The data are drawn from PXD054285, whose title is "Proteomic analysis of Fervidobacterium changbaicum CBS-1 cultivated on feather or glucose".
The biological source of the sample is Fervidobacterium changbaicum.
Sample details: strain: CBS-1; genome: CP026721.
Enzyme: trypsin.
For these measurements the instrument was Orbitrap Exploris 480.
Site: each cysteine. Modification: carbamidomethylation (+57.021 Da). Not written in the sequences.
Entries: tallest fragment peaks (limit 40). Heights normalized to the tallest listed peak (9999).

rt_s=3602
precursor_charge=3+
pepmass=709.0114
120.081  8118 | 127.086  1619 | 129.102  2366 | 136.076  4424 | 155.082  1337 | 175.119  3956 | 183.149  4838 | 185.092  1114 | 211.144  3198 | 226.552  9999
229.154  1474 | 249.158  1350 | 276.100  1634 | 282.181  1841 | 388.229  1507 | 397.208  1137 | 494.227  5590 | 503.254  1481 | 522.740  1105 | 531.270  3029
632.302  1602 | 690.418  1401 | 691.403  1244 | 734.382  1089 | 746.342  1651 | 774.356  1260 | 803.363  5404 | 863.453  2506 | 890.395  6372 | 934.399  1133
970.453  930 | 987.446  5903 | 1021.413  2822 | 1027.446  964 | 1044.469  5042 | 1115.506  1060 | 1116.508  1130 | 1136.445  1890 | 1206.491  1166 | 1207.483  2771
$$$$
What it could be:
1. YLKDLTEFAGPSGNEDNVR, 99%
Error: +0.0 ppm
Intensity explained: 58%
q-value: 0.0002
From protein: M42 family peptidase (CBS1_04250, A0ABX5QRI4)
Measured neutral mass: 2124.012 Da
Residues whose order the peaks leave open: Y1-E7, N17-V18
Peak identities:
imm(F)	120.081
y8	890.395
y9	987.446
y9²⁺	494.227
y7	803.363
y10	1044.469
imm(Y)	136.076
y1	175.119
b7	863.453
y6	746.342
internal GP-CO	127.086
y5	632.302
y3	388.229
y4	503.254
a2	249.158
internal GP	155.082
y11 isotope	1116.508
internal PS	185.092
y10²⁺	522.740
y11	1115.506
y10-NH3	1027.446